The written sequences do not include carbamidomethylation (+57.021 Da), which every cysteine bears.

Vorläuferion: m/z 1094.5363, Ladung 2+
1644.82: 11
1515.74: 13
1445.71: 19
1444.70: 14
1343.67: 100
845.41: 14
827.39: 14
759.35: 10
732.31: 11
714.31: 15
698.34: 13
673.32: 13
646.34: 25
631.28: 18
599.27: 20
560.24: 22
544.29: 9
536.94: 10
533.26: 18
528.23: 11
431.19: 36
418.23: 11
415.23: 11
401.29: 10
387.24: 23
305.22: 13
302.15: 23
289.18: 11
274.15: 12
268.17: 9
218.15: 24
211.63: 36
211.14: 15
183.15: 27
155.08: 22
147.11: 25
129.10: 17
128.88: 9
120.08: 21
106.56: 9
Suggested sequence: LPGFEEATPETAEAVLDEAAK (99%)
Modifications: none
Molecular formula: C96H150N22O36
Theoretical neutral mass: 2187.0583 Da
Precursor error: -0.1 ppm
Intensity explained: 79%
Bond coverage: 13 of 20
Explained peaks:
147.11 → y1
218.15 → y2
289.18 → y3
418.23 → y4
533.26 → y5
646.34 → y6
1343.67 → y13
1444.70 → y14
1515.74 → y15
1644.82 → y16
211.14 → b2
268.17 → b3
415.23 → b4
673.32 → b6
845.41 → b8
129.10 → y1-H2O
827.39 → b8-H2O
183.15 → a2
387.24 → a4
155.08 → internal-PG
302.15 → internal-PGF
431.19 → internal-PGFE
528.23 → internal-PETAE
560.24 → internal-PGFEE
599.27 → internal-PETAEA
631.28 → internal-PGFEEA
120.08 → imm(F)
1445.71 → y14 isotope

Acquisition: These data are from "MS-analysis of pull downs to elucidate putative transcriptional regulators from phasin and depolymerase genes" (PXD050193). The material is from Cupriavidus necator H16. Sample conditions: strain: Re2058/pCB113 (derived from H16); material: promoter pull-down eluate from crude protein extract; medium: mineral salts medium with canola oil and urea; treatment: promoter DNA pull-down. The protein sample was treated with trypsin for digestion. Mass spectrometer used: Q Exactive HF. Multiply charged fragments may be listed at their singly charged m/z, since the data were charge-deconvoluted.